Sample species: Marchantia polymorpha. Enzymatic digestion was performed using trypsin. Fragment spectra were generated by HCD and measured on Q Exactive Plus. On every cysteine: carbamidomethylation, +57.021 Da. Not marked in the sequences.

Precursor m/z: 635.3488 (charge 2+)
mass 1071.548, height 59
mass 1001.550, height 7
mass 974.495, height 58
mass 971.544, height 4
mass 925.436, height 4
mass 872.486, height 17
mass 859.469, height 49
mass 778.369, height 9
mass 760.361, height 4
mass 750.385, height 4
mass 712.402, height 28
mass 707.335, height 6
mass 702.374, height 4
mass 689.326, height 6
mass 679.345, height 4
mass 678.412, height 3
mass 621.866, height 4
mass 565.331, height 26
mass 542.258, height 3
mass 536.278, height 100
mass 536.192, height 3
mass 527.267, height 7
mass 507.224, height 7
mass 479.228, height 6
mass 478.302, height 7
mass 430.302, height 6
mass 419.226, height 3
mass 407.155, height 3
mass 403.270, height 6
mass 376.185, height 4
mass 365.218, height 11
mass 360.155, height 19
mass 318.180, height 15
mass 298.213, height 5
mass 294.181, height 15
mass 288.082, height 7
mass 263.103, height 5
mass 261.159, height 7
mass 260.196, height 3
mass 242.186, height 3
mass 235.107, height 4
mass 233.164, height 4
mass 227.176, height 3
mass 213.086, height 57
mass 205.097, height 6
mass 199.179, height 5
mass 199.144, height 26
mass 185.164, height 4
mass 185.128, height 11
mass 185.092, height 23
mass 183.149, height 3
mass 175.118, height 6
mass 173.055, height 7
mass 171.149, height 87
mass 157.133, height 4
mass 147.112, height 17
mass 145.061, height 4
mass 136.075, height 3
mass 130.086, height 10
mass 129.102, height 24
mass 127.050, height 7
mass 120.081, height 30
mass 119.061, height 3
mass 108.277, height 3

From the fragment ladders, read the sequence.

The neutral mass of the precursor (m/z 635.3488, 2+) is 1268.683 Da.

Starting from water plus a proton (19.018), the y series reads from the C-terminus:
y1 147.112: +128.094 = K
y2 294.181: +147.069 = F
y3 365.218: +71.037 = A
y4 478.302: +113.084 = L/I
y5 565.331: +87.029 = S
y6 712.402: +147.071 = F
y7 859.469: +147.067 = F
y8 974.495: +115.026 = D
y9 1071.548: +97.053 = P
The whole peptide (MH+) lies 198.14 above the last y ion, matching a gap consistent with V + V

These steps get as far as <198.14>PDFFSLAFK, leaving the gaps open. L is written for L/I.

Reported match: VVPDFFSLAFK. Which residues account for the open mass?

Gap 198.14 -> VV (198.137)
Its calculated mass is 1268.681 Da, and the precursor gives 1268.683.

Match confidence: 99%
Peak identities:
- 147.112: y1
- 294.181: y2
- 365.218: y3
- 478.302: y4
- 565.331: y5
- 712.402: y6
- 859.469: y7
- 974.495: y8
- 1071.548: y9
- 536.278: y9 2+
- 199.144: b2
- 129.102: y1-H2O
- 130.086: y1-NH3
- 171.149: a2
- 157.133: LA-CO internal
- 185.092: PD-CO internal
- 185.128: LA internal
- 213.086: PD internal
- 235.107: FS internal
- 263.103: DF internal
- 360.155: PDF internal
- 419.226: FSLA internal
- 507.224: PDFF internal
- 707.335: PDFFSL internal
- 120.081: imm. F